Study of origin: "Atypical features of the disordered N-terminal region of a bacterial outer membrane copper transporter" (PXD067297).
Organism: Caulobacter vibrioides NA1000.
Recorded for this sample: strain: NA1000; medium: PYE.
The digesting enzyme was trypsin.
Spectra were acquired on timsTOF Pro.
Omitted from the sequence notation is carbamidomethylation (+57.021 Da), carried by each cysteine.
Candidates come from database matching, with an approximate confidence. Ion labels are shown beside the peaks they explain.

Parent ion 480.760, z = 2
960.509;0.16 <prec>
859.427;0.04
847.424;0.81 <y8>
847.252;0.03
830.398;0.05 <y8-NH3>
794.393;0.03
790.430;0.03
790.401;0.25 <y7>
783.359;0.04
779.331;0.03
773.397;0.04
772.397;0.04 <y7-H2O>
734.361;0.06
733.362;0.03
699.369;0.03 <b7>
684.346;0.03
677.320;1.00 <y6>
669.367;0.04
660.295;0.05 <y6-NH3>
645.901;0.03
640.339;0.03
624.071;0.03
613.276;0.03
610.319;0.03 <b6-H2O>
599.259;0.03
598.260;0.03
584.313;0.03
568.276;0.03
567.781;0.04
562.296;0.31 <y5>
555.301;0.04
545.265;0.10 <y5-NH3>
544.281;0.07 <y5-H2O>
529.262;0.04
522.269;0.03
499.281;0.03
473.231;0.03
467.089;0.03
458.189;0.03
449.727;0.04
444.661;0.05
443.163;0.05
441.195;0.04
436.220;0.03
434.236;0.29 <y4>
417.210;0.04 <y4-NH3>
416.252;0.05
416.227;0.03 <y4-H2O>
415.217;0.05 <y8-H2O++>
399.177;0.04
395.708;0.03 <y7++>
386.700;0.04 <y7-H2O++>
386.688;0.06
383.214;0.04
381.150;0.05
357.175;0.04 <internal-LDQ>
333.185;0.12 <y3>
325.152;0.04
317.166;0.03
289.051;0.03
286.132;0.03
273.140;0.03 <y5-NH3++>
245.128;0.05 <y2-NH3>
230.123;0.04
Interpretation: LGLDQTASR (almost certain, 99%)
Mods: none; Intensity explained: 70%; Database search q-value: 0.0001; Source protein: ABC-type polysaccharide/polyol phosphate export system, permease component (CCNA_00671, A0A0H3C603); Residues: 25-33; Organism: Caulobacter vibrioides; Residues the ladder does not order: S8-R9